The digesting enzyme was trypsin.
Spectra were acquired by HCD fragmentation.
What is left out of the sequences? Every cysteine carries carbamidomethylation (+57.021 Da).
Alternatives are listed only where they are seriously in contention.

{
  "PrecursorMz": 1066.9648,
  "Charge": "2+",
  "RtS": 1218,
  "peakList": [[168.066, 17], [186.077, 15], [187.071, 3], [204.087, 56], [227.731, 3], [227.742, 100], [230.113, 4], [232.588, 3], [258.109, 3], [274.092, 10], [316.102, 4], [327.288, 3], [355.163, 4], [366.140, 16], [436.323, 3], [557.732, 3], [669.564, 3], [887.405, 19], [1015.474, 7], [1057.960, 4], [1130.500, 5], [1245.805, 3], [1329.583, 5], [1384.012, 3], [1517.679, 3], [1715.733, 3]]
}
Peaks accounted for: 887.405 y8, 1015.474 y10 +GA, 1130.500 y11 +D, 1329.583 y14 +GAA, 1517.679 y16 +ST, 258.109 b3 +AGE, 230.113 a3, 1057.960 precursor-H2O 2+
Rank 1: AGEASAESTGAADGAPQEEGEAK (fairly high)
Theoretical neutral mass: 2131.9142 Da; Explained intensity: 16%; Bond coverage: 6 of 22; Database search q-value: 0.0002; Neutral mass: 2131.915 Da